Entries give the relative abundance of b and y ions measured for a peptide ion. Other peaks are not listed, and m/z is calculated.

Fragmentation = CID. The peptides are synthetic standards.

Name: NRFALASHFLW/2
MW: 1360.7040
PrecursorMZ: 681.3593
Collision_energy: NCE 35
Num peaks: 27
205.097 2 y1
271.151 1 b2
318.181 4 y2
337.193 1 b6++
345.174 1 y5++
380.692 1 y6++
418.220 1 b3
437.235 1 y7++
449.238 38 b8++
465.250 1 y3
489.257 2 b4
522.772 100 b9++
546.287 1 y9++
579.314 95 b10++
602.309 9 y4
602.341 9 b5
624.338 1 y10++
673.378 10 b6
689.341 2 y5
760.378 13 y6
760.410 13 b7
873.462 1 y7
897.469 12 b8
944.499 1 y8
1044.537 8 b9
1091.567 1 y9
1157.621 2 b10

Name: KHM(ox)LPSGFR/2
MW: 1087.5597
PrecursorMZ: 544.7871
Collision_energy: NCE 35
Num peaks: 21
175.119 12 y1
266.161 11 b2
282.150 3 y5++
312.170 2 b5++
322.187 3 y2
355.686 3 b6++
379.209 8 y3
384.197 4 b7++
412.210 4 y7++
413.197 22 b3
466.241 7 y4
480.740 100 y8++
526.281 74 b4
563.294 9 y5
623.333 4 b5
676.378 40 y6
710.365 7 b6
767.387 3 b7
823.413 9 y7
914.455 7 b8
960.472 8 y8

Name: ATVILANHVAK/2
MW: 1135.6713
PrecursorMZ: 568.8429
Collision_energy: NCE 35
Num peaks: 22
173.092 2 b2
218.150 7 y2
272.160 12 b3
317.218 7 y3
320.182 1 y6++
376.724 7 y7++
385.245 24 b4
433.266 28 y8++
454.277 12 y4
482.801 50 y9++
498.329 10 b5
533.324 9 y10++
569.366 1 b6
639.357 96 y6
683.409 2 b7
752.441 100 y7
820.468 7 b8
865.525 43 y8
919.536 16 b9
964.594 9 y9
990.573 14 b10
1065.641 1 y10

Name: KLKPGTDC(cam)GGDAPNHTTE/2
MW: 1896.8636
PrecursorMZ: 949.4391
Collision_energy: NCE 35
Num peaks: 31
350.156 2 y3
370.281 9 b3
467.334 2 b4
487.215 14 y4
601.258 2 y5
625.403 7 b6
637.241 5 y12++
698.310 29 y6
740.430 33 b7
764.802 10 y15++
769.348 80 y7
774.865 42 b15++
825.389 41 b16++
828.850 23 y16++
875.912 19 b17++
884.374 25 y8
885.392 22 y17++
900.461 41 b8
941.396 32 y9
998.417 12 y10
1014.504 10 b10
1129.531 100 b11
1158.448 43 y11
1200.568 38 b12
1273.475 3 y12
1297.620 7 b13
1374.523 1 y13
1411.663 15 b14
1528.597 47 y15
1548.722 4 b15
1656.692 3 y16